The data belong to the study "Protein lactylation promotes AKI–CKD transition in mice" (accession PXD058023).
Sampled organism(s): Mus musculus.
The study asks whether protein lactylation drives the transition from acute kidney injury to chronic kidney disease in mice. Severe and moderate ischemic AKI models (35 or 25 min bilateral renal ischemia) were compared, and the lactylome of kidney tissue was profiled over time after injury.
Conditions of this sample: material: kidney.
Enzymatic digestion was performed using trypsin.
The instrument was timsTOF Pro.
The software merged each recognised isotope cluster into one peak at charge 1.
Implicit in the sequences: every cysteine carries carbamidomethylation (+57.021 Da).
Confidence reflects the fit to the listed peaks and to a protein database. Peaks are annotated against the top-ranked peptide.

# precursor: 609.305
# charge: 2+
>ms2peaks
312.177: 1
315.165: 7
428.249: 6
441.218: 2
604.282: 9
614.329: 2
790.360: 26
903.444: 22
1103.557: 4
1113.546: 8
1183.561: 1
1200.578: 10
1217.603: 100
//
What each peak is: 312.177: y2; 315.165: b2; 428.249: b3; 441.218: y3; 604.282: y4; 614.329: b4; 790.360: y5; 903.444: y6; 1103.557: y7; 1217.603: p
Match: NK[Lactyl]IWYEHR
Conf.: fairly confident
Mods: lactylation on K2
Elemental formula: C56H80N16O15
Monoisotopic mass: 1216.5989 Da
Intensity explained: 90%
Cleavages seen: 6 of 7
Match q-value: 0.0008
Protein's organism: Mus musculus
Neutral mass: 1216.595 Da
Order taken from the database: H7-R8